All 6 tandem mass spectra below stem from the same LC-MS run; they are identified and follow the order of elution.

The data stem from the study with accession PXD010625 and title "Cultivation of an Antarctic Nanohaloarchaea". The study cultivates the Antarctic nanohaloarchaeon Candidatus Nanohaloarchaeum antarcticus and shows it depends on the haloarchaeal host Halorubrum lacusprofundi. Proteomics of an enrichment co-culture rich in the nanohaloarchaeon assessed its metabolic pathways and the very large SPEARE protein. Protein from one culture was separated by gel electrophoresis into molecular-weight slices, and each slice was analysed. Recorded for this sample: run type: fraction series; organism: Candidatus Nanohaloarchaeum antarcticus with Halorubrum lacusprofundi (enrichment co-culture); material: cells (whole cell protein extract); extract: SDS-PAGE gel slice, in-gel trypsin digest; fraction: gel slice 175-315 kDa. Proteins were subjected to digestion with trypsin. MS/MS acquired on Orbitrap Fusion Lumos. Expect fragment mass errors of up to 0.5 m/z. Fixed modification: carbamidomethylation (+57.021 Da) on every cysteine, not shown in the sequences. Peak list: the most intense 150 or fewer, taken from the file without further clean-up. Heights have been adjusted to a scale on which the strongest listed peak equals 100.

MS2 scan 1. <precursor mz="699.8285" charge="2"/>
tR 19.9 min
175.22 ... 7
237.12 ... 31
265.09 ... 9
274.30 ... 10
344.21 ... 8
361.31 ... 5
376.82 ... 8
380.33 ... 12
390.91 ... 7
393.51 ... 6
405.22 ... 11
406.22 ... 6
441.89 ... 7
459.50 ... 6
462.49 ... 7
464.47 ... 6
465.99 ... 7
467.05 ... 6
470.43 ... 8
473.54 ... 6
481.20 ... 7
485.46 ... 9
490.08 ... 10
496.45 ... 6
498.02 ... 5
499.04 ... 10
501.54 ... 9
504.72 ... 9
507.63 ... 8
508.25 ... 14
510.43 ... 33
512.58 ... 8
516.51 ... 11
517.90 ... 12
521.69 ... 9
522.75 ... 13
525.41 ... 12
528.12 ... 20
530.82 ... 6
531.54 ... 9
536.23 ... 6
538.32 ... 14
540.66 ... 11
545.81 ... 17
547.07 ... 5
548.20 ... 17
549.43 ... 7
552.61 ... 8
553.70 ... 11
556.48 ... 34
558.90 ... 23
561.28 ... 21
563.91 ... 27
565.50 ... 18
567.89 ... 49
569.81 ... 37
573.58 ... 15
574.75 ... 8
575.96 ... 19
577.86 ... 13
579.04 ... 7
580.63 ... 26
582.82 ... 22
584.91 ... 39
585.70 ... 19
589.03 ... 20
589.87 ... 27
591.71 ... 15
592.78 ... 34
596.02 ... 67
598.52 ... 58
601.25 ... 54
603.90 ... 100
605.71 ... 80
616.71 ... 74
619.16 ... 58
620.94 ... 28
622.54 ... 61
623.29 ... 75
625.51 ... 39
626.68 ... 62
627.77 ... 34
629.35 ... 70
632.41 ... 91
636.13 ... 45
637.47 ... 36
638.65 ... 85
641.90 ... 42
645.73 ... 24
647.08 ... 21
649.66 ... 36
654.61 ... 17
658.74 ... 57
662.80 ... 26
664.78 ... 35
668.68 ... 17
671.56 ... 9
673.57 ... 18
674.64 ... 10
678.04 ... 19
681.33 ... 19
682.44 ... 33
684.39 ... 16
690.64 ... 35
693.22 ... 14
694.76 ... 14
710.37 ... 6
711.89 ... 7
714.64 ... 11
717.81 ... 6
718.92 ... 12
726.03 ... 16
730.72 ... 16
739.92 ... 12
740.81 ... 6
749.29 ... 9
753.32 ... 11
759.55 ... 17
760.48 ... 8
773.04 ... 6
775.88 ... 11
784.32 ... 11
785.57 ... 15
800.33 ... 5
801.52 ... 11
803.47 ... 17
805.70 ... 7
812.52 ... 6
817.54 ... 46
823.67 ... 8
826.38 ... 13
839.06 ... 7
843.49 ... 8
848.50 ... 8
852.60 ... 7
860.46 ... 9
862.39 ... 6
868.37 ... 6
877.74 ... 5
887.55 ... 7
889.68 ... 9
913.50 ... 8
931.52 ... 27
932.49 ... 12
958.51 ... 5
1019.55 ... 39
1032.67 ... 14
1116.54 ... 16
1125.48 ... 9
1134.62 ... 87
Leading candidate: TYDSDGKTQEVR
ID confidence: almost certain, 99%
Mass error: +0.1 ppm
Matched intensity: 17%
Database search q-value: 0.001
Annotation:
175.22 → y(1)
237.12 → a(2)
265.09 → b(2)
274.30 → y(2)
380.33 → b(3)
510.43 → y(9)^2
531.54 → y(4)
567.89 → y(10)^2
632.41 → y(5)
649.66 → y(11)^2
690.64 → precursor-H2O^2
749.29 → b(7)-H2O
817.54 → y(7)
868.37 → b(8)
1019.55 → y(9)
1125.48 → b(10)
1134.62 → y(10)

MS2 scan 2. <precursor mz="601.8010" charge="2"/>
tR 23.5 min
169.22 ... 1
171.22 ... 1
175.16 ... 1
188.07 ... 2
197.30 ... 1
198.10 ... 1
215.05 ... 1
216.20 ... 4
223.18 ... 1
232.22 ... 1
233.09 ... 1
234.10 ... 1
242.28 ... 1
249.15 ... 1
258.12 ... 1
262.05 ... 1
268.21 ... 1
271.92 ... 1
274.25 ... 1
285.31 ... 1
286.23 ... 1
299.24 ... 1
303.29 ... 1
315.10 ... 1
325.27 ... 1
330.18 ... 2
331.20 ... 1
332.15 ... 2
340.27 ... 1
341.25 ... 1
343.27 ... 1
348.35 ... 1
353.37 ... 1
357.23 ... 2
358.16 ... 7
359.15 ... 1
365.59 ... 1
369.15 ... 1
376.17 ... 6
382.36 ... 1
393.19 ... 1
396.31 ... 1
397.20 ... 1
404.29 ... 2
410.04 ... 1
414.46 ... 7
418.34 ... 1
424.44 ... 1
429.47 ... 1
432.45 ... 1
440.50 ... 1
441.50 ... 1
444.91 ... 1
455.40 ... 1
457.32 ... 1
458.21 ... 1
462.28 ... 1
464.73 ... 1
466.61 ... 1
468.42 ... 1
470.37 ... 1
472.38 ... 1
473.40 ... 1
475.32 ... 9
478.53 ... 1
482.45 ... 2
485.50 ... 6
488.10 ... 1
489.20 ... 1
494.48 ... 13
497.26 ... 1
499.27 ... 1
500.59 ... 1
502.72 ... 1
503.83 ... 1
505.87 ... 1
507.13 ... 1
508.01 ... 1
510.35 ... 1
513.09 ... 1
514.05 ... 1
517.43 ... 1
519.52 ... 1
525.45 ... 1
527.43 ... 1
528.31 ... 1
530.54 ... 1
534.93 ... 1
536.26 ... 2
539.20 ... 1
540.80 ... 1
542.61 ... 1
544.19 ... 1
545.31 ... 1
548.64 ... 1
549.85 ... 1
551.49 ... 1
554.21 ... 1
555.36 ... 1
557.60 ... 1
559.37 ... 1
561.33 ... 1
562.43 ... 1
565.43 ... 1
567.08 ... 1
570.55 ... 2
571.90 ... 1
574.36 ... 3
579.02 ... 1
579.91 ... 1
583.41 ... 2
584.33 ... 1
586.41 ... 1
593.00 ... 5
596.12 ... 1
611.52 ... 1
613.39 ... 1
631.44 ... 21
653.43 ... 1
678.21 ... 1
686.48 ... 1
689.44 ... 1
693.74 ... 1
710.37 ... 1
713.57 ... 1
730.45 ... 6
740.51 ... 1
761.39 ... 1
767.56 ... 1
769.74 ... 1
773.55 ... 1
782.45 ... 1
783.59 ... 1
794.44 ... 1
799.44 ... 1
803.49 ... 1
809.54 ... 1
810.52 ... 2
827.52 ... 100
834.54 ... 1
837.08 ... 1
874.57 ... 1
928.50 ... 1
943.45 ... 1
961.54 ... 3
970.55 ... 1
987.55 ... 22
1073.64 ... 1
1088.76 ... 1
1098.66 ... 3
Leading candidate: NTCPVGVATQR
ID confidence: almost certain, 99%
Mass error: +0.1 ppm
Matched intensity: 69%
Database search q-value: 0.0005
Annotation:
188.07 → a(2)
216.20 → b(2)
358.16 → b(3)-H2O
376.17 → b(3)
414.46 → y(8)^2
475.32 → y(4)
485.50 → y(9)-H2O^2
494.48 → y(9)^2
574.36 → y(5)
593.00 → precursor-H2O^2
631.44 → y(6)
730.45 → y(7)
810.52 → y(8)-NH3
827.52 → y(8)
987.55 → y(9)

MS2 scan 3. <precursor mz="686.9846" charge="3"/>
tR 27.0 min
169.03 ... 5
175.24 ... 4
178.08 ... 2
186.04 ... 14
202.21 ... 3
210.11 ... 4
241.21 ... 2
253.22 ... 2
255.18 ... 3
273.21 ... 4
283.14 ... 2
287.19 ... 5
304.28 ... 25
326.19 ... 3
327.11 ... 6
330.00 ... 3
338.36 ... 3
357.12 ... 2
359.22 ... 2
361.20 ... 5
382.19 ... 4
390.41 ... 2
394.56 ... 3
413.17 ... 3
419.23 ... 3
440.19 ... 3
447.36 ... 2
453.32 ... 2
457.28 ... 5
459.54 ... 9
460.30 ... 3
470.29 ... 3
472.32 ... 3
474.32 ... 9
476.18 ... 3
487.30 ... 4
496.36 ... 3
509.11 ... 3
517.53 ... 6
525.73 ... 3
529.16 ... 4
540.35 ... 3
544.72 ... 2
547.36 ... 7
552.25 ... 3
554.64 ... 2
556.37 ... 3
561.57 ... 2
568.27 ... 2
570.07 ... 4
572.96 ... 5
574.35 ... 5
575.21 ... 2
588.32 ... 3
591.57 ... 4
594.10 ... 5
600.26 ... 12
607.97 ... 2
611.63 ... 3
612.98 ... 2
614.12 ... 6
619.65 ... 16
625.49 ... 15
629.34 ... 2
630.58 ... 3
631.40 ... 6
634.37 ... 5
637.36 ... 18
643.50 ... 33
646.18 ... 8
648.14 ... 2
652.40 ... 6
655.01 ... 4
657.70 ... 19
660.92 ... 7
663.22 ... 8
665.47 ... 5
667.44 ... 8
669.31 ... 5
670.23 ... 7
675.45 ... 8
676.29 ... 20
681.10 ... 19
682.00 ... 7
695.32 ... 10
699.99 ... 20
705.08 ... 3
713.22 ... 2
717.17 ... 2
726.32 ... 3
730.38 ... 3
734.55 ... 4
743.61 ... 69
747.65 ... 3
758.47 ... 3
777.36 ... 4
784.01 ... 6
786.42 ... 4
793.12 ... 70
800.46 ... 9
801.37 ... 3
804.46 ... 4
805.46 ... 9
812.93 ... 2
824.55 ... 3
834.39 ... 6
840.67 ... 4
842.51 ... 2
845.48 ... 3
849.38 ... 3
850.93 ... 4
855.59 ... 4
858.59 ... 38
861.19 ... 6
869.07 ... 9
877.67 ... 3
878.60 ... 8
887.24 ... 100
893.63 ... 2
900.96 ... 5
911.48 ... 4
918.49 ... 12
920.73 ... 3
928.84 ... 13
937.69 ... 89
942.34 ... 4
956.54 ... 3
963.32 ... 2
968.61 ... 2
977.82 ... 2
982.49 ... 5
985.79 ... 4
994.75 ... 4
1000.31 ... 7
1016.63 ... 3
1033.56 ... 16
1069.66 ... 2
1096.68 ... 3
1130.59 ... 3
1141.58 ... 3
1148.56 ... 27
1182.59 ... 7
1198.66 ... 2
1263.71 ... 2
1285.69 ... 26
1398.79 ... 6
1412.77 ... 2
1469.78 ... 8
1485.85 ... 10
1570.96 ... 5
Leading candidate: ANTGMVSLHDDLEEKDER
ID confidence: almost certain, 99%
Mass error: -0.2 ppm
Matched intensity: 56%
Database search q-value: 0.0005
Annotation:
175.24 → y(1)
186.04 → b(2)
304.28 → y(2)
419.23 → y(3)
547.36 → y(4)
574.35 → b(6)
575.21 → b(6) isotope
625.49 → y(16)^3
643.50 → y(10)^2
657.70 → y(17)-H2O^3 or y(17)-NH3^3
676.29 → y(5)
681.10 → precursor-H2O^3
699.99 → y(11)^2
743.61 → y(12)^2
793.12 → y(13)^2
805.46 → y(6)
858.59 → y(14)^2
887.24 → y(15)^2
911.48 → b(9)
918.49 → y(7)
928.84 → y(16)-H2O^2 or y(16)-NH3^2
937.69 → y(16)^2
1033.56 → y(8)
1141.58 → b(11)
1148.56 → y(9)
1285.69 → y(10)
1398.79 → y(11)
1485.85 → y(12)

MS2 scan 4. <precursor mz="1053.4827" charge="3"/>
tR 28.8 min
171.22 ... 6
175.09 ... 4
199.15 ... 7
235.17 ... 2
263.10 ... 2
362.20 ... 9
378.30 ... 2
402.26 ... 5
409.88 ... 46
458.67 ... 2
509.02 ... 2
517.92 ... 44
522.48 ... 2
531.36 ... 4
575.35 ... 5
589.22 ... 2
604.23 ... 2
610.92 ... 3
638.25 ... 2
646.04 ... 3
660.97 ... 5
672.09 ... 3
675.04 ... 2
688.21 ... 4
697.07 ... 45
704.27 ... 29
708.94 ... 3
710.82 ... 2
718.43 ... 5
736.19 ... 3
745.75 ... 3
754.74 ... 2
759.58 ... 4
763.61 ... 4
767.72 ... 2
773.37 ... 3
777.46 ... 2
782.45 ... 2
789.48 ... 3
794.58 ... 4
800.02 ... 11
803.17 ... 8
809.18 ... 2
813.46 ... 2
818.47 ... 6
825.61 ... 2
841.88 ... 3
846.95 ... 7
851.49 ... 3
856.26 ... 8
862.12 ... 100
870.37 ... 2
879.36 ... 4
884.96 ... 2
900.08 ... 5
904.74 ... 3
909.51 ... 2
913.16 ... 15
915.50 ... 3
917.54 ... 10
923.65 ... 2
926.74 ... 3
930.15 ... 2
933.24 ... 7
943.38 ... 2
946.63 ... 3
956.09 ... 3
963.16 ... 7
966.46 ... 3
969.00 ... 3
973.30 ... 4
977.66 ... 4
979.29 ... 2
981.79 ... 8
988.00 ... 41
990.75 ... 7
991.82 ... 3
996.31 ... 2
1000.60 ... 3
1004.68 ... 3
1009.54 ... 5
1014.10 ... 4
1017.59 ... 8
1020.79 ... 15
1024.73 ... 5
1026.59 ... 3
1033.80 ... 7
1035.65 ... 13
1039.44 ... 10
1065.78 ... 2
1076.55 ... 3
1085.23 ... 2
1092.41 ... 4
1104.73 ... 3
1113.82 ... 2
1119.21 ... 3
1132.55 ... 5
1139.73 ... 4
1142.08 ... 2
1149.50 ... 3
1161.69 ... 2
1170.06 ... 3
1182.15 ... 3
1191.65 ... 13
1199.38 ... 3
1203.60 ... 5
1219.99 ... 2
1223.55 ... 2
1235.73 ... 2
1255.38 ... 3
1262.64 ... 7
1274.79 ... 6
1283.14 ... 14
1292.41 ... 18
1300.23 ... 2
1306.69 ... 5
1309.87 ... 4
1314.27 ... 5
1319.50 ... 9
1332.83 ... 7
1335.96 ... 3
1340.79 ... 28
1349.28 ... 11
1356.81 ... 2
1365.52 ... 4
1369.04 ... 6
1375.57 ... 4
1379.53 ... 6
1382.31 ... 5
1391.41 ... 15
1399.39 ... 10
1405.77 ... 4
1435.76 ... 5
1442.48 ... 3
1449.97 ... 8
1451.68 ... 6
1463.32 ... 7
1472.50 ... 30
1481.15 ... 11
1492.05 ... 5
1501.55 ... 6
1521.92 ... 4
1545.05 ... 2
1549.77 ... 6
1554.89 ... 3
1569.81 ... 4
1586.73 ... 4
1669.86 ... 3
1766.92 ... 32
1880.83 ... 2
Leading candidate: VVYVDGETADERGYPDTAADTDMRENLR
ID confidence: almost certain, 99%
Mass error: +0.1 ppm
Matched intensity: 47%
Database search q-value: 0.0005
Annotation:
171.22 → a(2)
175.09 → y(1)
199.15 → b(2)
362.20 → b(3)
402.26 → y(3)
409.88 → y(6)^2
517.92 → y(8)^2
531.36 → y(4)
697.07 → y(12)^2
704.27 → y(18)^3
800.02 → y(21)^3
818.47 → y(6)
862.12 → y(23)^3
913.16 → y(16)^2
1017.59 → y(8)-NH3
1020.79 → y(27)^3
1149.50 → y(9)
1283.14 → y(23)-H2O^2
1292.41 → y(23)^2
1340.79 → y(24)-H2O^2
1349.28 → y(24)^2
1391.41 → b(13)
1399.39 → y(25)^2
1481.15 → y(26)^2
1766.92 → b(16)

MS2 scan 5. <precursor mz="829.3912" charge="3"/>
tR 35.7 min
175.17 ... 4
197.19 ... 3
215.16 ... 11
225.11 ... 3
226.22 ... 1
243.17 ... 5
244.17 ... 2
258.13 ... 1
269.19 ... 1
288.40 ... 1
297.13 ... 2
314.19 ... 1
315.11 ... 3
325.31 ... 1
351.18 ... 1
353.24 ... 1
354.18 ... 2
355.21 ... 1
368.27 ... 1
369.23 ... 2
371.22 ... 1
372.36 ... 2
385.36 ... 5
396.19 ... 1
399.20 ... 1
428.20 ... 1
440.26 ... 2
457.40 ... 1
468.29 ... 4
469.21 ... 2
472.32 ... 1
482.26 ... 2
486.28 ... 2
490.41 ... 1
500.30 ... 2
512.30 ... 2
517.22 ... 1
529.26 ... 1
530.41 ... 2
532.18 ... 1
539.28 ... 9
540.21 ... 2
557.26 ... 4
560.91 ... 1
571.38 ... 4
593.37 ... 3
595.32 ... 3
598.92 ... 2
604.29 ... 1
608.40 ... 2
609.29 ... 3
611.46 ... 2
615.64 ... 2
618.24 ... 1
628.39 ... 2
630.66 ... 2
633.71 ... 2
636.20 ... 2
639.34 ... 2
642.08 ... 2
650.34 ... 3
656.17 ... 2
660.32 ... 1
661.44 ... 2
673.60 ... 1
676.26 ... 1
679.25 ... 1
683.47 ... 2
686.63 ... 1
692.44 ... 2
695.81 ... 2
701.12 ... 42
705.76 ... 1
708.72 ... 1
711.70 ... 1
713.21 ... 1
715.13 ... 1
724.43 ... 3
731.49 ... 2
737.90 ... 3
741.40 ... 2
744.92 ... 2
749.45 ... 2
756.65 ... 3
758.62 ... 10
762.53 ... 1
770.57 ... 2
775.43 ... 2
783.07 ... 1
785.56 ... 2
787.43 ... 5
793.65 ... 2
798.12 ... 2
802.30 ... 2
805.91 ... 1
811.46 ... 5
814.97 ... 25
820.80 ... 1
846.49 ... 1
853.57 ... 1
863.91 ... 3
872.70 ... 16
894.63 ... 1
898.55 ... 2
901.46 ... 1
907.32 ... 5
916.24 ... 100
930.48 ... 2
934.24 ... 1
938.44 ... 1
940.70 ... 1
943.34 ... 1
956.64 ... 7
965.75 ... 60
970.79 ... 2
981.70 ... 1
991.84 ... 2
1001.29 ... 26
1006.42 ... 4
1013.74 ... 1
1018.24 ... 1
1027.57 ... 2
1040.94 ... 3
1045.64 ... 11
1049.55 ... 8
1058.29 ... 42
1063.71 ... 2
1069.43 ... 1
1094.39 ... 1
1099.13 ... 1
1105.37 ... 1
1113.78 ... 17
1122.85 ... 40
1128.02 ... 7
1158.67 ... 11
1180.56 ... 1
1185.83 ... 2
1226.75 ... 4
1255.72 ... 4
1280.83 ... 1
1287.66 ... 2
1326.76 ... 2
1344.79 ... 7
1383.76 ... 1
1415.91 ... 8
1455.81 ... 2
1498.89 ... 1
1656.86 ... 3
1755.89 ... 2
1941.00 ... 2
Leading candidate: EIENAVSDIDGAGRFYVCSLDR
ID confidence: almost certain, 99%
Mass error: -1.0 ppm
Matched intensity: 63%
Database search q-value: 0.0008
Annotation:
175.17 → y(1)
215.16 → a(2)
225.11 → b(2)-H2O
243.17 → b(2)
354.18 → b(3)-H2O
385.36 → y(3)-H2O
468.29 → b(4)-H2O
530.41 → y(8)^2
539.28 → b(5)-H2O
540.21 → b(5)-H2O isotope
557.26 → b(5)
650.34 → y(5)
656.17 → b(6)
701.12 → y(12)^2
731.49 → y(6)-H2O
758.62 → y(13)^2
814.97 → y(14)^2
872.70 → y(15)^2
916.24 → y(16)^2
956.64 → y(17)-H2O^2
965.75 → y(17)^2
1001.29 → y(18)^2
1058.29 → y(19)^2
1113.78 → y(20)-H2O^2
1122.85 → y(20)^2
1255.72 → y(10)-NH3

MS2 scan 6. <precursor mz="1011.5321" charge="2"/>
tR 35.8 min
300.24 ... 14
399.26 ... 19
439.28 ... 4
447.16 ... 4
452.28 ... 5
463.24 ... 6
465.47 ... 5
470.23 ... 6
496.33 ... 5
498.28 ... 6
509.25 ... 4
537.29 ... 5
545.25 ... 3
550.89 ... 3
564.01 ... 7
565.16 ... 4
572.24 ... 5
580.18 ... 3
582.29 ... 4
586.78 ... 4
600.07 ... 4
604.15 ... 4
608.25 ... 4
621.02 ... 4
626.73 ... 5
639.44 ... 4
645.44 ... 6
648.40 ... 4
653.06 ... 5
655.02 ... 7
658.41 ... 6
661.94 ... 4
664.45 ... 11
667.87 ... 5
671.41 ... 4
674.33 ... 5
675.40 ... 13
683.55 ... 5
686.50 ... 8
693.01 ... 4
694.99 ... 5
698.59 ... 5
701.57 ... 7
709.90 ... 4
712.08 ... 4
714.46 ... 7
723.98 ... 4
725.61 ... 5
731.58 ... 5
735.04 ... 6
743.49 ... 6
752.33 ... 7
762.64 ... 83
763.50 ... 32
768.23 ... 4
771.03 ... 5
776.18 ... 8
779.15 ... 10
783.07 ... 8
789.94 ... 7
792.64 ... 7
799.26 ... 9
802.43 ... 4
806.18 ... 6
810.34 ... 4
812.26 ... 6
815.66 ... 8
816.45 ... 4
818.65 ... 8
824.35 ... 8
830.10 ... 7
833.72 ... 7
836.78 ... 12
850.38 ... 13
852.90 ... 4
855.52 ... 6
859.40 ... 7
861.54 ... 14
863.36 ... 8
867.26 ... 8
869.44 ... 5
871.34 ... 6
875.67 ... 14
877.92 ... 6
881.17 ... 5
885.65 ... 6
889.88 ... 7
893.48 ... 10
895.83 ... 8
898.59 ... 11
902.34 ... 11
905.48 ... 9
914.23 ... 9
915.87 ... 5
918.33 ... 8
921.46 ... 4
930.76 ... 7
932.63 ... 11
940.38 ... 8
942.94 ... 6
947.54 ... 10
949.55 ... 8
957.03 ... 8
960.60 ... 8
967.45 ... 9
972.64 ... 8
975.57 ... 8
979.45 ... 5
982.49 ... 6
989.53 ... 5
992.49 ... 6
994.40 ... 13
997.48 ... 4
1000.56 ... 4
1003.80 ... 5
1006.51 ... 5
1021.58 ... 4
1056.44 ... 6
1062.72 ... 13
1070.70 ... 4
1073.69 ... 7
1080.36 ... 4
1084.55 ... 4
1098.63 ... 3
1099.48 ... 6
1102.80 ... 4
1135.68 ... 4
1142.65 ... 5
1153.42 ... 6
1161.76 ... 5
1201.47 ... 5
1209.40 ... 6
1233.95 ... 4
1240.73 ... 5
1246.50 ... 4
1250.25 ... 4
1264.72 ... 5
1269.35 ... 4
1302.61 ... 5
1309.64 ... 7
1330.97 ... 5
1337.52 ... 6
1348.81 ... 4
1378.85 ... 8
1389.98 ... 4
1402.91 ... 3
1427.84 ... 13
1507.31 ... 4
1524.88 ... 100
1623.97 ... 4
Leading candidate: GLEVVPPEQLVVSPDCGVK
ID confidence: almost certain, 99%
Mass error: -0.3 ppm
Matched intensity: 32%
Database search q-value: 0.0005
Annotation:
300.24 → b(3)
399.26 → b(4)
463.24 → y(4)
658.41 → y(6)-NH3
664.45 → a(7)
675.40 → y(6)
762.64 → y(7)
763.50 → y(7) isotope
861.54 → y(8)
932.63 → b(9)-NH3
949.55 → b(9)
960.60 → y(9)
1062.72 → b(10)
1073.69 → y(10)
1161.76 → b(11)
1427.84 → y(13)
1524.88 → y(14)
1623.97 → y(15)